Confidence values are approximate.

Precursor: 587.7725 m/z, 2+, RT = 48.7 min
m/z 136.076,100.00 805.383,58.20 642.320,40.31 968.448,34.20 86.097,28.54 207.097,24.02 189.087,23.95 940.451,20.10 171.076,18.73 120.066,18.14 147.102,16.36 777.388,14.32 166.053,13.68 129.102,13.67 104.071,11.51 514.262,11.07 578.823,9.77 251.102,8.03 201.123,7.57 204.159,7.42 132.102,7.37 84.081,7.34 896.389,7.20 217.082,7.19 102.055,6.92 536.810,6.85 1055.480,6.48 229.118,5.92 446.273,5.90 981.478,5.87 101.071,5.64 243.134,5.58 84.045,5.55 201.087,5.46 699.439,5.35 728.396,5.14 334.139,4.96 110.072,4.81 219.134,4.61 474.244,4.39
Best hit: RDIEQYYST (prob. 99%)
Elemental formula: C51H75N13O19
Intensity explained: 71%
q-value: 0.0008
Species: Homo sapiens
Measured neutral mass: 1173.530 Da
Fragment matches:
m/z 136.076,100.00 [Imm-Y] 805.383,58.20 [b6] 642.320,40.31 [b5] 968.448,34.20 [b7] 86.097,28.54 [Imm-L/I] 207.097,24.02 [y2] 189.087,23.95 [y2-18] 940.451,20.10 [a7] 171.076,18.73 [?] 120.066,18.14 [y1] 147.102,16.36 [?] 777.388,14.32 [a6] 166.053,13.68 [?] 129.102,13.67 [?] 104.071,11.51 [?] 514.262,11.07 [b4] 578.823,9.77 [?] 251.102,8.03 [int YS] 201.123,7.57 [int DI-28] 204.159,7.42 [?] 132.102,7.37 [?] 84.081,7.34 [?] 896.389,7.20 [?] 217.082,7.19 [?] 102.055,6.92 [y1-18] 536.810,6.85 [?] 1055.480,6.48 [b8] 229.118,5.92 [int DI] 446.273,5.90 [?] 981.478,5.87 [?] 101.071,5.64 [Imm-Q] 243.134,5.58 [int IE] 84.045,5.55 [Imm-E-18] 201.087,5.46 [?] 699.439,5.35 [?] 728.396,5.14 [?] 334.139,4.96 [?] 110.072,4.81 [?] 219.134,4.61 [?] 474.244,4.39 [?]

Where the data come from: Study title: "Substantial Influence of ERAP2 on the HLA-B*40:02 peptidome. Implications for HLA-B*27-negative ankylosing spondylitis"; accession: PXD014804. Species: Homo sapiens. The sample: strain: HMy2.C1R transfected with HLA-B*40:02; material: B lymphoblastoid cells; extract: HLA class I-bound peptides (W6/32 immunoaffinity, acid elution). Which protease was used? None; the peptides were measured undigested. Instrument: Q Exactive, HCD.